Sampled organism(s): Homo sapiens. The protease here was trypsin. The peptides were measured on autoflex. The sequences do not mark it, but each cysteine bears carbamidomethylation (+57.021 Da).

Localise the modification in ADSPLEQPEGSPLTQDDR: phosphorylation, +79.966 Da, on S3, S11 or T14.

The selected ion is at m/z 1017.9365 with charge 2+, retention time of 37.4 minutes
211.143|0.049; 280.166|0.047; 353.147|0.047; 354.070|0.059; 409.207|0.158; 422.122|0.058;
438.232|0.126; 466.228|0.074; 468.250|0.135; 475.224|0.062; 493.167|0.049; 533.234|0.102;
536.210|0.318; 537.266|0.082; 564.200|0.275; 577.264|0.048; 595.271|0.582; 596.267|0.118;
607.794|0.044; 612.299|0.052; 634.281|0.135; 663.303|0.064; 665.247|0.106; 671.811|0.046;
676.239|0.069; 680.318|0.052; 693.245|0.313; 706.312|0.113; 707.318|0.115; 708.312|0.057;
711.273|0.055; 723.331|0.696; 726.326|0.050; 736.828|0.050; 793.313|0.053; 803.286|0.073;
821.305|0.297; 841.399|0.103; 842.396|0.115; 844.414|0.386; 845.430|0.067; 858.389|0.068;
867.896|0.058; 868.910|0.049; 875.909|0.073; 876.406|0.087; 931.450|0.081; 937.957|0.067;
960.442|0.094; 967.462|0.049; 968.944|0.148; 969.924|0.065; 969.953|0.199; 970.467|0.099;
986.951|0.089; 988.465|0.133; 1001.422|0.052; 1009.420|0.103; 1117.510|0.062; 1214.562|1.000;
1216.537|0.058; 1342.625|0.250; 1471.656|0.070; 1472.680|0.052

b6+ at 693.245, b7+ at 821.305 and y11+ at 1214.562 can be explained by S3 but not by S11. When tested against b6+ at 693.245, y7+ at 844.414 and y11+ at 1214.562, the placement at S3 holds and the placement at T14 does not. The location is S3: ADS[+79.9663]PLEQPEGSPLTQDDR.

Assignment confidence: confident
Interpreted peaks: 533.234 (y4+), 634.281 (y5+), 844.414 (y7+), 931.450 (y8+), 988.465 (y9+), 1117.510 (y10+), 1214.562 (y11+), 607.794 (y11++), 1342.625 (y12+), 671.811 (y12++), 1471.656 (y13+), 841.399 (y15++), 354.070 (b3+), 564.200 (b5+), 693.245 (b6+), 821.305 (b7+), 970.467 (y9-H2O+), 663.303 (y12-NH3++), 875.909 (y16-H3PO4++), 353.147 (b4-H3PO4+), 466.228 (b5-H3PO4+), 595.271 (b6-H3PO4+), 723.331 (b7-H3PO4+), 803.286 (b7-H2O+), 536.210 (a5+), 793.313 (a7+), 968.944 (precursor-H3PO4++), 1009.420 (precursor-NH3++), 211.143 (internal PL), 493.167 (internal DS[+79.9663]PL), 876.406 (y16-H3PO4++ 13C)